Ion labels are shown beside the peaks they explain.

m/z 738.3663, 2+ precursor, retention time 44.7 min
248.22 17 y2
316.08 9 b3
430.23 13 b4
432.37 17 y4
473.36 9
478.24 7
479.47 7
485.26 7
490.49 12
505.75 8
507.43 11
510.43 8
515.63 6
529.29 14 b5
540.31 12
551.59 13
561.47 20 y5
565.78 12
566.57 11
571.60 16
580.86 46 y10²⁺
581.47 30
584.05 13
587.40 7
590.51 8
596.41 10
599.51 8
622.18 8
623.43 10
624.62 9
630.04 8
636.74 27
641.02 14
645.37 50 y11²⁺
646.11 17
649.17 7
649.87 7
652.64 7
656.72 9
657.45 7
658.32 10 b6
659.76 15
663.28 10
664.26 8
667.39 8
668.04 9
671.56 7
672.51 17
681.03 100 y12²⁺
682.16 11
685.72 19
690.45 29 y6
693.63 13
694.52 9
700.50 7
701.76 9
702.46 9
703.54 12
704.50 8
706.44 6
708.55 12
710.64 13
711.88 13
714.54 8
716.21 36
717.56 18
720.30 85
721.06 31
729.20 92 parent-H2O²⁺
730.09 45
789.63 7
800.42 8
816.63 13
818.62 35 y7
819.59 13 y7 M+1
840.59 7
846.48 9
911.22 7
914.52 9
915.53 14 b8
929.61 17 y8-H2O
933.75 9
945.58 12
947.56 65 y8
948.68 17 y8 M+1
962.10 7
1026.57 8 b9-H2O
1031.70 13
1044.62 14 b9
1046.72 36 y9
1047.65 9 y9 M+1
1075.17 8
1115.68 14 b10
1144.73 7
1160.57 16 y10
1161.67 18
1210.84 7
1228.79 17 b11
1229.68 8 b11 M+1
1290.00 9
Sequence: DAENVEKEEAITK (confidence 99%)
Modified residues: none
Formula: C61H102N16O26
Cleavages seen: 11 of 12
Species: Staphylococcus aureus
Observed mass: 1474.718 Da
Termini: one end was not made by the enzyme
Stretches of unproven order: T12-K13

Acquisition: Sample origin: Staphylococcus aureus subsp. aureus str. Newman. enzyme=trypsin. For these spectra the fragmentation method was CID. Expect fragment mass errors of up to 0.5 m/z.